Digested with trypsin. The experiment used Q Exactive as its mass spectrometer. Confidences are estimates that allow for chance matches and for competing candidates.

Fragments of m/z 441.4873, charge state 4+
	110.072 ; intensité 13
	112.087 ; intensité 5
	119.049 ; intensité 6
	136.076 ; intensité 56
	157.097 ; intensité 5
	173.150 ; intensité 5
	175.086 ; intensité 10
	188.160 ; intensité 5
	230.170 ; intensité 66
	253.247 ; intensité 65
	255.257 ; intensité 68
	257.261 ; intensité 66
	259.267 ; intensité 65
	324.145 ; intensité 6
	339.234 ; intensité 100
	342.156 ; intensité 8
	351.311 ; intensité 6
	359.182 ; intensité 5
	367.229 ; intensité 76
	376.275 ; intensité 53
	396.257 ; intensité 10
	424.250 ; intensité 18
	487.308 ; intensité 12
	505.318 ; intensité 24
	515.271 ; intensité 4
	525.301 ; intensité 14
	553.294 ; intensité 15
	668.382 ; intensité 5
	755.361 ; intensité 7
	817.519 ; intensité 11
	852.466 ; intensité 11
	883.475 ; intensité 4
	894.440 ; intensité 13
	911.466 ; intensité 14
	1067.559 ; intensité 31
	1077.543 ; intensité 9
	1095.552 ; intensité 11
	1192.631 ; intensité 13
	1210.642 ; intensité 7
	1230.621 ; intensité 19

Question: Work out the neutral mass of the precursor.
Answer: 1761.920 Da = 4 × (m/z − 1.00728).

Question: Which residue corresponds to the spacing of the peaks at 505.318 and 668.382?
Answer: They sit 163.064 apart, and that matches tyrosine (Y) (residue mass 163.063).

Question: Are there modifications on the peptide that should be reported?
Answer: Yes; a TMT 6/10/11-plex tag on the N-terminus, oxidation on W4 and a TMT 6/10/11-plex tag on K10.

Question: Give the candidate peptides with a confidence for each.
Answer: [TMT6plex]-HGEW[Oxidation]RPSYEK[TMT6plex]
Certainty: 90%

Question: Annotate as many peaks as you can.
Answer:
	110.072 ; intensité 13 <imm H>
	112.087 ; intensité 5 <imm R-NH3>
	119.049 ; intensité 6 <none>
	136.076 ; intensité 56 <imm Y>
	157.097 ; intensité 5 <none>
	173.150 ; intensité 5 <none>
	175.086 ; intensité 10 <none>
	188.160 ; intensité 5 <none>
	230.170 ; intensité 66 <tag ion>
	253.247 ; intensité 65 <none>
	255.257 ; intensité 68 <none>
	257.261 ; intensité 66 <none>
	259.267 ; intensité 65 <none>
	324.145 ; intensité 6 <none>
	339.234 ; intensité 100 <a1>
	342.156 ; intensité 8 <none>
	351.311 ; intensité 6 <none>
	359.182 ; intensité 5 <int. W[Oxidation]R>
	367.229 ; intensité 76 <b1>
	376.275 ; intensité 53 <y1>
	396.257 ; intensité 10 <a2>
	424.250 ; intensité 18 <b2>
	487.308 ; intensité 12 <y2-H2O>
	505.318 ; intensité 24 <y2>
	515.271 ; intensité 4 <none>
	525.301 ; intensité 14 <a3>
	553.294 ; intensité 15 <b3>
	668.382 ; intensité 5 <y3>
	755.361 ; intensité 7 <b4>
	817.519 ; intensité 11 <none>
	852.466 ; intensité 11 <y5>
	883.475 ; intensité 4 <a5>
	894.440 ; intensité 13 <b5-NH3>
	911.466 ; intensité 14 <b5>
	1067.559 ; intensité 31 <a7>
	1077.543 ; intensité 9 <b7-H2O>
	1095.552 ; intensité 11 <b7>
	1192.631 ; intensité 13 <y7-H2O>
	1210.642 ; intensité 7 <y7>
	1230.621 ; intensité 19 <none>

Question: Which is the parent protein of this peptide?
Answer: Convicilin (CVCA, P13915, Pisum sativum), residues 56 to 65 (not unique: other genes encoding it, 5).

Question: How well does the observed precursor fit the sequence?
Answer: Calculated m/z 441.4874 implies an error of -0.2 ppm.

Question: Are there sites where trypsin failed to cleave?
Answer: No, none.